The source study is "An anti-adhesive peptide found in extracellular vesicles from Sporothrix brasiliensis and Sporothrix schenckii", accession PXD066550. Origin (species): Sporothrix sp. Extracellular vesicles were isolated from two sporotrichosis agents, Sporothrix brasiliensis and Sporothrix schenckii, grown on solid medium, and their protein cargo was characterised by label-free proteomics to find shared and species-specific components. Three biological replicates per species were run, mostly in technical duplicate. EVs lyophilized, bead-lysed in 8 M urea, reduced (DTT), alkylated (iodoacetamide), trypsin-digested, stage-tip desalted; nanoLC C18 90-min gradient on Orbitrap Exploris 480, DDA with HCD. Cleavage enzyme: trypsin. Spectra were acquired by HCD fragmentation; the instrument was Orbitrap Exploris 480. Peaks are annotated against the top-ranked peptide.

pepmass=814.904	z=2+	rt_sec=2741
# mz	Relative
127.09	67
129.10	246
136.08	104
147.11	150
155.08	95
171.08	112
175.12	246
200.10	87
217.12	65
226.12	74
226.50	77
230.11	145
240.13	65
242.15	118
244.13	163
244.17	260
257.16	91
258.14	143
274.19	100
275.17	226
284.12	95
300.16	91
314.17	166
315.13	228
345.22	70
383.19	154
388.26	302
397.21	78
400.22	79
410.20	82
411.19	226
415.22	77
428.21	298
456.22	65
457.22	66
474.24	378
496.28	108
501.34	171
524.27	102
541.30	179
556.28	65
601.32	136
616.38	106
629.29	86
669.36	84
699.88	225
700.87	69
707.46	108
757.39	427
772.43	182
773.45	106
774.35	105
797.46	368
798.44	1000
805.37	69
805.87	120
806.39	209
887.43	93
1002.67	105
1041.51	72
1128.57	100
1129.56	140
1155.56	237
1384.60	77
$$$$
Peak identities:
175.12: y(1)+
474.24: y(4)+
774.35: y(7)+
887.43: y(8)+
1129.56: y(10)+
699.88: y(12)++
757.39: y(13)++
629.29: b(5)+
1155.56: b(10)+
457.22: y(4)-NH3+
556.28: y(10)-H2O++
806.39: precursor-NH3++
Proposed sequence: DDRIEIIANDQGNR
Match probability: 99%
Mods: none | Chemical formula: C65H109N23O26 | Theoretical neutral mass: 1627.7914 Da | Explained intensity: 23% | Bonds covered: 8 of 13 | Neutral mass: 1627.793 Da | Order not shown by the fragments: R3-I4, A8-D10, Q11-N13